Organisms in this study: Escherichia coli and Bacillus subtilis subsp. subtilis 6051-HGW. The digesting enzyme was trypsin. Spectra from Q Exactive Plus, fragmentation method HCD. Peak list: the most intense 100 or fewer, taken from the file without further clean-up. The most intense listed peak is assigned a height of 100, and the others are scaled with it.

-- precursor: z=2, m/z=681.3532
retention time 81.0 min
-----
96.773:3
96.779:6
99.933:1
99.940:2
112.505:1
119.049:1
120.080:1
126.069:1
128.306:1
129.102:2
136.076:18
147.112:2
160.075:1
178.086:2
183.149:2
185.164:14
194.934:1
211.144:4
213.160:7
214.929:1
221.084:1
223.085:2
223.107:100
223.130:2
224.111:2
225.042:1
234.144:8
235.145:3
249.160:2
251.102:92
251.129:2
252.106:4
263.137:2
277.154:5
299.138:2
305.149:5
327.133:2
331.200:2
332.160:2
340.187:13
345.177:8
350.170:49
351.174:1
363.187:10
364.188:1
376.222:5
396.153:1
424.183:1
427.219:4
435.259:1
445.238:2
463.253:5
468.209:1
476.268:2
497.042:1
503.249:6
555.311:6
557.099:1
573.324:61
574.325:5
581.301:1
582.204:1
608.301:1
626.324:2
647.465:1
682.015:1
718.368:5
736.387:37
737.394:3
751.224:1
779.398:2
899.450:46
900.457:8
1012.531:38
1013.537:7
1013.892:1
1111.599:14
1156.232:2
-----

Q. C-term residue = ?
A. That is lysine (K).

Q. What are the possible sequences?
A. SYVLYYPIESK - 99%

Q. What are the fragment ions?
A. y1 (147.112), y2 (234.144), y3 (363.187), y4 (476.268), y5 (573.324), y6 (736.387), y7 (899.450), y8 (1012.531), y9 (1111.599), b2 (251.102), b3 (350.170), b4 (463.253), y1-H2O (129.102), y3-H2O (345.177), y5-H2O (555.311), b3-H2O (332.160), b5-H2O (608.301), a2 (223.107), a4 (435.259), int PI-CO (183.149), int VL-CO (185.164), int PI (211.144), int VL (213.160), int YV-CO (235.145), int LY-CO (249.160), int YV (263.137), int LY (277.154), int YY-CO (299.138), int YY (327.133), int PIE (340.187), int YVL (376.222), int YYP (424.183), int PIES (427.219), int YPIE (503.249), imm Y (136.076), a2 13C (224.111), b2 13C (252.106), b3 13C (351.174), y3 13C (364.188), y5 13C (574.325), y6 13C (737.394), y7 13C (900.457), y8 13C (1013.537)

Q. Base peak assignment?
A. Identity of m/z 223.107: a2 - the first 2 residues (SY), charge 1+, minus CO.

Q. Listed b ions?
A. b2, b3 and b4.

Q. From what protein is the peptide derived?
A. UPF0473 protein YrzB (yrzB, O34828, Bacillus subtilis), residues 34 to 44.